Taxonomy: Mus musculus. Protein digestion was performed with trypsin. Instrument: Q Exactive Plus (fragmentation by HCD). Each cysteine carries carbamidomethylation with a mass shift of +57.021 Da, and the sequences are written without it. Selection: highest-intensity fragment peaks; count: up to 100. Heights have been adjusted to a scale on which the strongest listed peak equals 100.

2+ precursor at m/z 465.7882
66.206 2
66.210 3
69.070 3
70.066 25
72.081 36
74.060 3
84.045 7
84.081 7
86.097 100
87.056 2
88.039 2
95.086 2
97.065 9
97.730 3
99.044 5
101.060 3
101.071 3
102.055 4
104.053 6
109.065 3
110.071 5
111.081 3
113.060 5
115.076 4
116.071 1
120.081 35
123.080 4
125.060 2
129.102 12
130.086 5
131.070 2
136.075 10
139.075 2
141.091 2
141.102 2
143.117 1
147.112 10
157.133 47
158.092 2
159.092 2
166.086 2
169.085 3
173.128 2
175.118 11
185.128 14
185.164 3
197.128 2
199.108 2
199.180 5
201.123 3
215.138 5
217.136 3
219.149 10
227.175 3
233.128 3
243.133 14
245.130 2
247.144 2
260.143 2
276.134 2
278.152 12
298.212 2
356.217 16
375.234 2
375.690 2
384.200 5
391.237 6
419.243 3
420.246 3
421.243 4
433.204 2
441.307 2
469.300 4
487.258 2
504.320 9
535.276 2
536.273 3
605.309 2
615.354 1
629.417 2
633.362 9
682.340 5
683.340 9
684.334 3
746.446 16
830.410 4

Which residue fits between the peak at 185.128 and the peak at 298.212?
Peak-to-peak difference 113.084; matches leucine or isoleucine (L/I), residue mass 113.084.

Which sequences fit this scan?
ALLEIIMK
Probability correct: 0.99
Next best: none

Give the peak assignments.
{"147.112": "y1", "278.152": "y2", "391.237": "y3", "504.320": "y4", "633.362": "y5", "746.446": "y6", "185.128": "b2", "298.212": "b3", "129.102": "y1-H2O", "130.086": "y1-NH3", "260.143": "y2-H2O", "615.354": "y5-H2O", "157.133": "a2", "356.217": "internal-LLE", "469.300": "internal-LLEI", "487.258": "internal-EIIM", "84.045": "Imm-E-H2O", "84.081": "Imm-K-NH3", "86.097": "Imm-L/I", "102.055": "Imm-E", "104.053": "Imm-M"}

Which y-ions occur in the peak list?
y1, y2, y3, y4, y5 and y6.

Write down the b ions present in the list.
b2 and b3.

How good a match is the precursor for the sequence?
The calculated m/z is 465.7883, so the error is -0.1 ppm.

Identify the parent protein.
DnaJ homolog subfamily B member 14 (Dnajb14, Q149L6), residues 45 to 52.